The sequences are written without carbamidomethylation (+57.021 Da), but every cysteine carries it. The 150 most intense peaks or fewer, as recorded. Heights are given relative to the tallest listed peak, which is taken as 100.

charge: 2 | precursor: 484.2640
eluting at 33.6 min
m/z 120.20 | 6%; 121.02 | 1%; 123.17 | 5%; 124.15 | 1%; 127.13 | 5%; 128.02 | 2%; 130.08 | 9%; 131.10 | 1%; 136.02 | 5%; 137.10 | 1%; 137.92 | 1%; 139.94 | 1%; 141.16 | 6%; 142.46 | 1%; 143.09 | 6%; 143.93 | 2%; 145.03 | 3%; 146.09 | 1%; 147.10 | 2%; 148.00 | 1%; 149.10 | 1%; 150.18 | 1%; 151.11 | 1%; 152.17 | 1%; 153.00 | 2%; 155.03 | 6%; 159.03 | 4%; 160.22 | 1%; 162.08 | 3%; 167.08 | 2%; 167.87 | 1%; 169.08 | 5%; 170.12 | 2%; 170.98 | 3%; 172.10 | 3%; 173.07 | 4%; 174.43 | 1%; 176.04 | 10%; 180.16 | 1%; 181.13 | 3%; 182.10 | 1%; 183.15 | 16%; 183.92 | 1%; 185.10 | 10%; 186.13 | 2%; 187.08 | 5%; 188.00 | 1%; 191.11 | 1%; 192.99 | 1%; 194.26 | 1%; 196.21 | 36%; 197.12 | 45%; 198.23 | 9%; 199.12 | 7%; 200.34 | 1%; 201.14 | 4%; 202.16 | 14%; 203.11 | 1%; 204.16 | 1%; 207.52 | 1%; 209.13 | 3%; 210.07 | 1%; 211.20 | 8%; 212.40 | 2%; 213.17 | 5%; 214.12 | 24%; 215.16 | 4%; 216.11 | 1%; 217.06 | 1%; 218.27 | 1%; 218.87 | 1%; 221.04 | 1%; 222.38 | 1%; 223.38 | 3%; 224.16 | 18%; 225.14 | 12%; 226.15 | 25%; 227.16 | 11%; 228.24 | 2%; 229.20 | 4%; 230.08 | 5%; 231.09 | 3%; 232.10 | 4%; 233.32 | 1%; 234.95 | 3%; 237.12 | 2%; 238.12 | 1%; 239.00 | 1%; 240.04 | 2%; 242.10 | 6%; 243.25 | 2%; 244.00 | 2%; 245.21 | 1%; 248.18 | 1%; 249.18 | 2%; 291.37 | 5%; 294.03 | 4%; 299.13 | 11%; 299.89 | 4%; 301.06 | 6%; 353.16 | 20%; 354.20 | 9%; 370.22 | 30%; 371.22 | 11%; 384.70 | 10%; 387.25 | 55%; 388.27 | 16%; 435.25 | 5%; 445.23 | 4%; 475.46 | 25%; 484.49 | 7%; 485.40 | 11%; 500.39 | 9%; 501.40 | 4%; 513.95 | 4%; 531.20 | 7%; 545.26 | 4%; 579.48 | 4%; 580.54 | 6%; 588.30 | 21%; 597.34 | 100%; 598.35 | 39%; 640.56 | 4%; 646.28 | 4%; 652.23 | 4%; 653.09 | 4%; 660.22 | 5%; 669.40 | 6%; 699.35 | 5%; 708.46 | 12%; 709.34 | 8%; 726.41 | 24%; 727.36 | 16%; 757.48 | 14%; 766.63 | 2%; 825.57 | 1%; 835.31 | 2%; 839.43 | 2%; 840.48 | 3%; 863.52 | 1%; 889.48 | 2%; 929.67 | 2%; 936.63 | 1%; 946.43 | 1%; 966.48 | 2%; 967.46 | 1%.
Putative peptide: QLEPLPDR (99%)
Calculated mass: 966.5134 Da | Precursor error: +0.0 ppm | Bond coverage: 4 of 7 | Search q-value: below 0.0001 | Protein match: Tyrosine-protein kinase PtkA (MSMEG_4308, A0R097) | Location: 166-173 | Species: Mycolicibacterium smegmatis
Peaks accounted for: 387.25 = y3 | 500.39 = y4 | 597.34 = y5 | 299.13 = y5++ | 726.41 = y6 | 242.10 = b2 | 370.22 = y3-NH3 | 708.46 = y6-H2O | 224.16 = b2-H2O | 353.16 = b3-H2O | 214.12 = a2 | 475.46 = prec-H2O++ | 388.27 = y3 13C | 501.40 = y4 13C | 598.35 = y5 13C

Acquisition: Sample source (organism): Mycolicibacterium smegmatis. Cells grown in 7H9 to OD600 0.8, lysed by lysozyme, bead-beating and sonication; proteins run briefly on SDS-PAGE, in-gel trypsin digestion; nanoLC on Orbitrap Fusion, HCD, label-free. Conditions of this sample: material: whole cells; medium: Middlebrook 7H9; time: mid-exponential phase (OD600 0.8); genotype: nagA deletion mutant. Proteolytic enzyme: trypsin. Instrument of acquisition: Orbitrap Fusion. Fragments were measured at unit resolution, so match them within 0.5 m/z.